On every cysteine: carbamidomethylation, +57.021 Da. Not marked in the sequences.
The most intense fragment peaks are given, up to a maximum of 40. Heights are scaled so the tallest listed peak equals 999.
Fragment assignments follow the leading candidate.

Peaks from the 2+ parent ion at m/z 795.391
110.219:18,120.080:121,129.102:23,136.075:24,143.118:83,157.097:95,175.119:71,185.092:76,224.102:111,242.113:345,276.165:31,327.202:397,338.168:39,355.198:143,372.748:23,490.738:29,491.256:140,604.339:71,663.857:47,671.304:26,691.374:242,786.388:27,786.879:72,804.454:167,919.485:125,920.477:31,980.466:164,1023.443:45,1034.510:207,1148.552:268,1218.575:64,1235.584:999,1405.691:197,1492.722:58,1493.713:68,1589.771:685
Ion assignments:
| m/z | ion |
|---|---|
| 175.119 | y1 |
| 276.165 | y2 |
| 491.256 | y4 |
| 604.339 | y5 |
| 691.374 | y6 |
| 804.454 | y7 |
| 919.485 | y8 |
| 1034.510 | y9 |
| 1148.552 | y10 |
| 1235.584 | y11 |
| 1405.691 | y13 |
| 1492.722 | y14 |
| 185.092 | b2 |
| 242.113 | b3 |
| 355.198 | b4 |
| 671.304 | b7 |
| 224.102 | b3-H2O |
| 157.097 | a2 |
| 327.202 | a4 |
| 786.388 | p-H2O++ |
| 786.879 | p-NH3++ |
| 1589.771 | p |
What it could be:
1. PSGISNDDLSLNTTR 99%
Chemical formula: C64H108N20O27; Matched intensity: 85%; Cleavages seen: 13 of 14

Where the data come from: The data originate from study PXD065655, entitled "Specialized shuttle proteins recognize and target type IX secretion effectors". The sample was obtained from Flavobacterium johnsoniae. Sample details: strain: CJ1827 (streptomycin-resistant derivative of ATCC 17061); material: cell lysate; medium: Casitone Yeast Extract (CYE); extract: anti-GFP co-immunoprecipitation after DSSO cross-linking. Proteins were digested with trypsin. Instrument of acquisition: Q Exactive Plus. Processing: isotope clusters collapsed and converted to charge 1; other peaks left as measured.